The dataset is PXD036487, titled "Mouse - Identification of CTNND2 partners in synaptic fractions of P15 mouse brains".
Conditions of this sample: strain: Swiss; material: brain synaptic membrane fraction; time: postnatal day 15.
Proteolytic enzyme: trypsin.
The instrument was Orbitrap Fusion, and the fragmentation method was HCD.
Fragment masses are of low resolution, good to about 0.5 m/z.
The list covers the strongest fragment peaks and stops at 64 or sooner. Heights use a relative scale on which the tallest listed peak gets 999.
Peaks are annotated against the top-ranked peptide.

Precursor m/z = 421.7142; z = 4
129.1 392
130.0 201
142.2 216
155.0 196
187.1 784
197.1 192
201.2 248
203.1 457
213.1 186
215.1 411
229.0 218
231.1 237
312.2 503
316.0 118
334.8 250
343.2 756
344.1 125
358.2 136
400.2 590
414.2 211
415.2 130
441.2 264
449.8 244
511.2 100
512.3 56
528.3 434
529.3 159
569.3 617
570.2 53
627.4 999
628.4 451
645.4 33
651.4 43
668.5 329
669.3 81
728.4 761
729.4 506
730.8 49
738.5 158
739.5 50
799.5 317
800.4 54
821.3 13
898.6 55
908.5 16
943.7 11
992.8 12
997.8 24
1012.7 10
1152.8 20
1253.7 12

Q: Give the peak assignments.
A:
312.2 y2 +HR
441.2 y3 +E
569.3 y4 +K
668.5 y5 +V
334.8 y5^2+
799.5 y6 +M
898.6 y7 +V
449.8 y7^2+
728.4 y12^2+
229.0 b2 +VE
358.2 b3 +E
651.4 y5-NH3
201.2 a2
645.4 a6
400.2 y6^2+ or y10^3+
570.2 y4 13C
669.3 y5 13C
800.4 y6 13C

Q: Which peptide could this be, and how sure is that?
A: VEEEGEIVMVKEHR
Confidence: 0.99

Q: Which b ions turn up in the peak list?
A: b2 and b3.

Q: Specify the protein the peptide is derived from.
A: Rap guanine nucleotide exchange factor 2 (Rapgef2, Q8CHG7), residues 245 to 258.

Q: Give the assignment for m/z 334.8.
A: m/z 334.8 represents y5^2+, namely the last 5 residues (VKEHR), charge 2+.

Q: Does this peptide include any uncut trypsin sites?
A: 1 found, after K11.